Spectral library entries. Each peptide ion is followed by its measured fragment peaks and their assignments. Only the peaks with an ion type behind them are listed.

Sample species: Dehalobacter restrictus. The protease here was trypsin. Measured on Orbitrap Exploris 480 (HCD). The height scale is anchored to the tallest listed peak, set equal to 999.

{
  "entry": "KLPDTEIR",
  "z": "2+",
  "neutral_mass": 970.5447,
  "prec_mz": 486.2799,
  "data": [[175.119, 53, "y1"], [185.092, 13, "int PD-CO"], [213.087, 28, "int PD"], [214.191, 17, "a2"], [224.176, 56, "b2-H2O"], [225.160, 25, "b2-NH3"], [242.187, 73, "b2"], [271.178, 11, "y2-NH3"], [288.203, 109, "y2"], [314.135, 11, "int PDT"], [356.685, 27, "y6-H2O^2"], [365.690, 190, "y6^2"], [417.244, 12, "y3"], [443.177, 33, "int PDTE"], [518.293, 235, "y4"], [616.293, 11, "y5-NH3"], [633.319, 114, "y5"], [712.362, 15, "y6-H2O"], [713.346, 27, "y6-NH3"], [730.371, 999, "y6"], [843.456, 114, "y7"]]
}
Match confidence: 0.99

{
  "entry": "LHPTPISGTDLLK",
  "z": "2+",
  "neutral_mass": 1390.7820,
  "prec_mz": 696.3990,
  "data": [[110.071, 441, "immonium H"], [129.102, 93, "y1-H2O"], [130.086, 50, "y1-NH3"], [147.113, 97, "y1"], [171.113, 63, "int PT-CO"], [183.149, 36, "int PI-CO"], [199.108, 54, "int PT"], [211.144, 25, "int PI"], [223.156, 283, "a2"], [235.119, 32, "int HP"], [251.151, 999, "b2"], [260.197, 38, "y2"], [373.281, 27, "y3"], [409.244, 32, "int PTPI"], [472.277, 103, "y9^2"], [571.272, 54, "int PISGTD"], [630.851, 32, "y12-H2O^2"], [639.857, 41, "y12^2"], [646.382, 48, "y6"], [733.409, 158, "y7"], [846.496, 28, "y8"], [943.546, 350, "y9"], [1019.518, 36, "b10"], [1044.592, 60, "y10"], [1123.634, 92, "y11-H2O"], [1141.646, 831, "y11"]]
}
Match confidence: 0.99